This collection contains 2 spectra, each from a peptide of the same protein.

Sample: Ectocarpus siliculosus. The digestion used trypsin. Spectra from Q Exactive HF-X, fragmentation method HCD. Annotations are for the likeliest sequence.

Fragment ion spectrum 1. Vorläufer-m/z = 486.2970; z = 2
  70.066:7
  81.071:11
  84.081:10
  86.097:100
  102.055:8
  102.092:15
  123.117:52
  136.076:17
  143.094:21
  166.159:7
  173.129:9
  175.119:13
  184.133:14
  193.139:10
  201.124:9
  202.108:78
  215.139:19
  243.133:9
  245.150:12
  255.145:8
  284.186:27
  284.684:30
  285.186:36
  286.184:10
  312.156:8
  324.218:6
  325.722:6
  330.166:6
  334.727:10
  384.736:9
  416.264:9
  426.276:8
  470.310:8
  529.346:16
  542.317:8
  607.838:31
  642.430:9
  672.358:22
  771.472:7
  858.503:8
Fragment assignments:
86.097: imm. L/I
102.055: imm. E
173.129: a_2
175.119: y_1
201.124: b_2
312.156: b_3-H2O
330.166: b_3
416.264: y_3
529.346: y_4
642.430: y_5
771.472: y_6
858.503: y_7
Leading candidate: LSEIILQR
Confidence in the match: 99%

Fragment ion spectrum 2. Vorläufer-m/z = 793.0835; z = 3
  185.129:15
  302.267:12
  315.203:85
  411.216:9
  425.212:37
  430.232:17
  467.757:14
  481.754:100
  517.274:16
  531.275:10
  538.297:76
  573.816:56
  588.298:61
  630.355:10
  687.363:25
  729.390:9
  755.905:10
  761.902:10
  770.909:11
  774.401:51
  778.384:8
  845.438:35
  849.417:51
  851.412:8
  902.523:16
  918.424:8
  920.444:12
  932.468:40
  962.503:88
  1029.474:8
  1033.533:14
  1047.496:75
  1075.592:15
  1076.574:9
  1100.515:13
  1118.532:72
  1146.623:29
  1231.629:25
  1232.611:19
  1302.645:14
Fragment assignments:
185.129: internal AL
315.203: y_3
425.212: b_7^2
430.232: y_4
481.754: b_8^2
531.275: y_5
538.297: b_9^2
573.816: b_10^2
588.298: y_6
630.355: b_11^2
687.363: y_7
755.905: y_16-H2O^2
774.401: y_8
778.384: b_6
845.438: y_9
849.417: b_7
932.468: y_10
962.503: b_8
1047.496: y_11
1075.592: b_9
1100.515: y_12-H2O
1118.532: y_12
1146.623: b_10
1302.645: y_14
Leading candidate: M(ox)EKPLYALLALADSASVGTDPAK
Confidence in the match: 99%

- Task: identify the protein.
  Mitochondrial Processing Peptidase alpha subunit (MPP, D8LCU2).

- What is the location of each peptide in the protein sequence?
  LSEIILQR (175-182), MEKPLYALLALADSASVGTDPAK (383-405).

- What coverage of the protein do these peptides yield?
  The sequence coverage is 31 of 451 residues, equal to 7%.